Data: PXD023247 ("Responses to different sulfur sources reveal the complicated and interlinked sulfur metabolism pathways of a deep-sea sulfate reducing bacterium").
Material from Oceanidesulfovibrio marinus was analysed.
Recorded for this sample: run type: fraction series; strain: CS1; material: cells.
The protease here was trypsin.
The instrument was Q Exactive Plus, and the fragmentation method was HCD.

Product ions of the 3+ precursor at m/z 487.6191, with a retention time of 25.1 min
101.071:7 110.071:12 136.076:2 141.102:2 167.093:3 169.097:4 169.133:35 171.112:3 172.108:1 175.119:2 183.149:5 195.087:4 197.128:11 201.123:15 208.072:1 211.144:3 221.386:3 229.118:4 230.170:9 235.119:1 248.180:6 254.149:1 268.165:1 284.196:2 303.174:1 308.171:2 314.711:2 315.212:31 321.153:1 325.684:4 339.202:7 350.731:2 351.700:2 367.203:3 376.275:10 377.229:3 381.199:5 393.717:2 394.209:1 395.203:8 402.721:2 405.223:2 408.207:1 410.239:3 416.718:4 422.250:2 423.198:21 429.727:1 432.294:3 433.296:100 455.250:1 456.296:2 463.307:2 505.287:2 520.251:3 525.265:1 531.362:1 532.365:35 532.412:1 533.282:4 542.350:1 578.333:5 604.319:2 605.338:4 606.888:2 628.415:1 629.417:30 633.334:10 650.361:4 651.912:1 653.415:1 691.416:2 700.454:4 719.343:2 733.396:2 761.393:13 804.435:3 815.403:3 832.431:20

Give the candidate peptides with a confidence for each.
DLGHPIQAPVGK[TMT6plex] (almost certain, 99%)

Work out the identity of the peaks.
101.071 imm Q
110.071 imm H
141.102 int. AP-CO
167.093 int. GH-CO
169.097 int. AP
169.133 int. PV-CO
171.112 int. LG
183.149 int. PI-CO
195.087 int. GH
197.128 int. PV
201.123 a2
211.144 int. PI
229.118 b2
230.170 intact tag
235.119 int. HP
254.149 int. PVG
268.165 int. APV
308.171 int. LGH
315.212 y4(2+)
339.202 int. PIQ
350.731 y5(2+)
376.275 y1
381.199 b7(2+)
395.203 a4
405.223 int. LGHP
408.207 b8-NH3(2+)
410.239 int. PIQA
416.718 b8(2+)
423.198 b4
433.296 y2
520.251 b5
532.365 y3
605.338 a6
629.417 y4
633.334 b6
700.454 y5
733.396 a7
761.393 b7
804.435 a8
815.403 b8-NH3
832.431 b8